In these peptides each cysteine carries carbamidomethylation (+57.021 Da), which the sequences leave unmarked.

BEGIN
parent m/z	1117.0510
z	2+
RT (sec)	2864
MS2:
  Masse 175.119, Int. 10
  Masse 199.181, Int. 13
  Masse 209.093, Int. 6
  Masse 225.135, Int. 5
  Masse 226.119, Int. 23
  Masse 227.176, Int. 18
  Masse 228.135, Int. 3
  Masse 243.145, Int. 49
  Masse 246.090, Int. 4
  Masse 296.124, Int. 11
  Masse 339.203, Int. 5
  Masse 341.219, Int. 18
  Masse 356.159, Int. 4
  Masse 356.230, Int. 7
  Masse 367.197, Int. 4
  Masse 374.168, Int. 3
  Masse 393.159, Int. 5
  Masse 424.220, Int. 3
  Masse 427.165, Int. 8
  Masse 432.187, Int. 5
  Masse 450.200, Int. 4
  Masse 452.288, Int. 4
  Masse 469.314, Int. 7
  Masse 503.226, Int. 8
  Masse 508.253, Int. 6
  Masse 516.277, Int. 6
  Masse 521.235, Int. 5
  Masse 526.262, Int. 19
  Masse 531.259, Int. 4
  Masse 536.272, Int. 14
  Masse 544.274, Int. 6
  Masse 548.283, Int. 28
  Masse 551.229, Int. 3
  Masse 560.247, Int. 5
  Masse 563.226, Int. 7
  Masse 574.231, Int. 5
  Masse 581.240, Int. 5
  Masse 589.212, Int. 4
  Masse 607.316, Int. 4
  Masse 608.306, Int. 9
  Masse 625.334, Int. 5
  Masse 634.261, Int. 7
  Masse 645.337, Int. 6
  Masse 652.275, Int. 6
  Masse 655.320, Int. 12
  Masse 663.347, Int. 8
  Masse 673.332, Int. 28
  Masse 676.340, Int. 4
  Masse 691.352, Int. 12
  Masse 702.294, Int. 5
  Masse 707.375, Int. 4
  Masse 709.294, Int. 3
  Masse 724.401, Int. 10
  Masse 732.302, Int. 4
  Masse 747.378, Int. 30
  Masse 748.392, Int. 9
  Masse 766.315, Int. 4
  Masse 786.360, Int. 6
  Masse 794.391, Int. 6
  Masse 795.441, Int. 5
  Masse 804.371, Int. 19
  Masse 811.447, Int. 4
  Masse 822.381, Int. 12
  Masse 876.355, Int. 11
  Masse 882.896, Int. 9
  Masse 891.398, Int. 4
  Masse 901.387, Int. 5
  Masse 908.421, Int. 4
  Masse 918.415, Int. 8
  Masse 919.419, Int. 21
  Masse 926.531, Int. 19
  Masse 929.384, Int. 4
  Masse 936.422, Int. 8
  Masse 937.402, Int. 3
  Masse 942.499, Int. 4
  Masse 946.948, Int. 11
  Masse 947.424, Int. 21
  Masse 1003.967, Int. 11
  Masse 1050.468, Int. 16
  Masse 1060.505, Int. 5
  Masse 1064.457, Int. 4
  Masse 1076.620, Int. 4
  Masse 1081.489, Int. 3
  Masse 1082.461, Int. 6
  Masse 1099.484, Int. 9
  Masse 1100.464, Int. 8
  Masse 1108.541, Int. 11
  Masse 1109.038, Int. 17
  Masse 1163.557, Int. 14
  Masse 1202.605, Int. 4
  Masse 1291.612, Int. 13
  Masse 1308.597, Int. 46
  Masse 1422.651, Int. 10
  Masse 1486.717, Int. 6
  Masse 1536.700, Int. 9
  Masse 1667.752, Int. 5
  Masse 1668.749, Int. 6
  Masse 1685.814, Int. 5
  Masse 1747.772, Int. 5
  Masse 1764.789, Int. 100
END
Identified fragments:
  175.119 y1+ +R
  548.283 y4+ +PFE
  676.340 y5+ +Q
  747.378 y6+ +A
  919.419 y8+ +GD
  1050.468 y9+ +M
  1163.557 y10+ +L
  1291.612 y11+ +Q
  1422.651 y12+ +M
  1536.700 y13+ +N
  1667.752 y14+ +M
  1764.789 y15+ +P
  882.896 y15++
  946.948 y16++ +K
  1003.967 y17++ +N
  1060.505 y18++ +L
  227.176 b2+ +IL
  341.219 b3+ +N
  469.314 b4+ +K
  811.447 b7+ +PMN
  942.499 b8+ +M
  1486.717 b13+
  1685.814 b15+ +AQ
  531.259 y4-NH3+
  1747.772 y15-NH3+
  452.288 b4-NH3+
  199.181 a2+
  1108.541 precursor-NH3++
  226.119 internal QP
  228.135 internal LN
  243.145 internal NK
  246.090 internal MN
  356.159 internal PFE-H2O
  356.230 internal LNK
  374.168 internal PFE
  748.392 y6+ M+1
  1109.038 precursor-NH3++ M+1
  1668.749 y14+ M+1
Leading candidate: ILNKPMNMQLMGDAQPFER
Confidence: 99%
Modifications: none
Molecular formula: C96H157N27O28S3
Explained intensity: 51%
Backbone bonds with an ion: 15 of 18
From protein: ATP-dependent RNA helicase DeaD (deaD, A0A6L9JST2)
Residues: 545-563
Residues the ladder does not order: G12-D13, P16-E18

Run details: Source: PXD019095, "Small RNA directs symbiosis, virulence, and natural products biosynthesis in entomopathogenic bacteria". The sample was taken from Photorhabdus laumondii. Cleavage enzyme: trypsin. Spectra from Q Exactive.